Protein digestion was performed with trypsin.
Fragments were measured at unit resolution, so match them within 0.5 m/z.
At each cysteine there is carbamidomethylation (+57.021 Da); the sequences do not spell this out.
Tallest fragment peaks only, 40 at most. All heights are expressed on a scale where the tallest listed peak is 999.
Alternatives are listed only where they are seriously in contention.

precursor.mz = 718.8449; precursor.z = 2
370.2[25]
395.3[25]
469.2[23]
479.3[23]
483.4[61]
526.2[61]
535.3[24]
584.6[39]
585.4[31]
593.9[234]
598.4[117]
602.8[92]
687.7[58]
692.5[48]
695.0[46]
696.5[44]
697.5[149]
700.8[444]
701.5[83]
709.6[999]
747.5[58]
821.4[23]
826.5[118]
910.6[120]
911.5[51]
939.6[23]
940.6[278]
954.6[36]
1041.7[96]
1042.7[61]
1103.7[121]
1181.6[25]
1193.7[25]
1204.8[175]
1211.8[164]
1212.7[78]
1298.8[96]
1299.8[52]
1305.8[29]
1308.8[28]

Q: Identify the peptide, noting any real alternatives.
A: MTTYNEVDNLTK(+8)
Confidence: near certain

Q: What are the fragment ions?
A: 709.6 -> p-H2O++ | 940.6 -> y8+ | 593.9 -> y10-H2O++ | 1204.8 -> y10+ | 697.5 -> y6+ | 1103.7 -> y9+ | 826.5 -> y7+ | 598.4 -> y5+ | 602.8 -> y10++ | 483.4 -> y4+ | 954.6 -> b8+ | 1305.8 -> y11+ | 1181.6 -> b10+ | 821.4 -> b7-H2O+ | 469.2 -> a4+ | 479.3 -> b4-H2O+

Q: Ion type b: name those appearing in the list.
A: b8 and b10.

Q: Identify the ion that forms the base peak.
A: The peak at m/z 709.6 belongs to p-H2O++, i.e. the whole peptide after loss of water.

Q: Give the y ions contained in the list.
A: y4, y5, y6, y7, y8, y9, y10 and y11.